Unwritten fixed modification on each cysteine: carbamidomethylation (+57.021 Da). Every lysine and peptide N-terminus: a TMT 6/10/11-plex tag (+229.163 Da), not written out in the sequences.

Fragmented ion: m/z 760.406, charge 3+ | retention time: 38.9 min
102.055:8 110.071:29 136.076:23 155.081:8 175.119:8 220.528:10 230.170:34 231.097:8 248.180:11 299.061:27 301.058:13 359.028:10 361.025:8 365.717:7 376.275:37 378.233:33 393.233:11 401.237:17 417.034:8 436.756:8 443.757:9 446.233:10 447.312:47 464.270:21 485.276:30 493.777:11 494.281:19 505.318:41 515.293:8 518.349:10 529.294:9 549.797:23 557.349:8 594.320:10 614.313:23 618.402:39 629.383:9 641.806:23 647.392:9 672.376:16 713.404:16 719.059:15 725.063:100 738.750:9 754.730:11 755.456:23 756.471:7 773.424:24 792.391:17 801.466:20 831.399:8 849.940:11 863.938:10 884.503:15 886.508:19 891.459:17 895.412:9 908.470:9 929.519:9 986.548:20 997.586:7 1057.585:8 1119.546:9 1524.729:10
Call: YAPCAVGGNYLEHLEK
Confidence: 99%
Modified residues: only the fixed ones | Chemical formula: C97[13C]8H161N23[15N]2O29S | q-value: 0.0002 | Residues whose order the peaks leave open: P3-A5, G7-N9
Peak annotations: 102.055: imm E; 110.071: imm H; 136.076: imm Y; 230.170: intact tag; 376.275: y1; 378.233: y4^2; 393.233: b1; 464.270: b2; 505.318: y2; 618.402: y3; 754.730: prec-NH3^3; 755.456: y4; 792.391: b5; 831.399: b13^2; 884.503: y5; 891.459: b6; 908.470: y14^2; 997.586: y6; 1119.546: b9; 1524.729: b12

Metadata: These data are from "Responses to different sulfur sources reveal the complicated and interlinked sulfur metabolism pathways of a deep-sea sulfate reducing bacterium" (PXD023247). Biological source: Oceanidesulfovibrio marinus. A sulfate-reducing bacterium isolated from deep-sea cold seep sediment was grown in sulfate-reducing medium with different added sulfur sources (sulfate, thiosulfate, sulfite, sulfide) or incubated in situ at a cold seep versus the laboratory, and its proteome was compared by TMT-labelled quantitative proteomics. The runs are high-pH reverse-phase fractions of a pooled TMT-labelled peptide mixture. Enzyme: trypsin. MS/MS on Q Exactive Plus, fragmentation by HCD.